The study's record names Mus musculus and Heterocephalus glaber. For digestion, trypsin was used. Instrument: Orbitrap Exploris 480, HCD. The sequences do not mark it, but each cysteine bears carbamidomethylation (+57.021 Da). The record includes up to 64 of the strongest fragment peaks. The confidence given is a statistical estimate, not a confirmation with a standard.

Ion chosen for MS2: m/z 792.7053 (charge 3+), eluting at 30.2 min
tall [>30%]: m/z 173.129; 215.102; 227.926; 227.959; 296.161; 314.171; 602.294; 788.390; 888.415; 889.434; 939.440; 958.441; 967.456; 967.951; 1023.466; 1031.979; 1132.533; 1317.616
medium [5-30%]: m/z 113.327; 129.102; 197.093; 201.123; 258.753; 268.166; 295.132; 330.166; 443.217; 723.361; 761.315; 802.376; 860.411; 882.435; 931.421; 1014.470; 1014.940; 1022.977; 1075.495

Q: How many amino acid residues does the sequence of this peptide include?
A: The peptide has 23 residues.

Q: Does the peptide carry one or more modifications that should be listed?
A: Yes. To report: acetylation on the N-terminus.

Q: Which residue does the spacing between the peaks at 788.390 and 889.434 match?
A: Gap of 101.044 observed, consistent with residue mass 101.048 for threonine (T).

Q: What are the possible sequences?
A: [+42.0106]-ATVEGTGSGEKGQGGETSVTYYR - 99%

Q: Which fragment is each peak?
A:
| m/z | ion |
|---|---|
| 173.129 | TV-CO internal |
| 197.093 | b_2-H2O+ |
| 201.123 | TV internal |
| 215.102 | b_2+ |
| 296.161 | b_3-H2O+ |
| 314.171 | b_3+ |
| 330.166 | TVE internal |
| 443.217 | b_4+ |
| 602.294 | y_4+ |
| 723.361 | y_13++ |
| 788.390 | y_6+ |
| 888.415 | y_17++ |
| 889.434 | y_7+ |
| 958.441 | y_19-H2O++ |
| 967.456 | y_19++ |
| 967.951 | y_19++ 13C |
| 1022.977 | y_20-H2O++ |
| 1023.466 | y_20-NH3++ |
| 1031.979 | y_20++ |
| 1075.495 | y_9+ |
| 1132.533 | y_10+ |
| 1317.616 | y_12+ |

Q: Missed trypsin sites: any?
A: It contains 1, located after K11.

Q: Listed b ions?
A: b2, b3 and b4.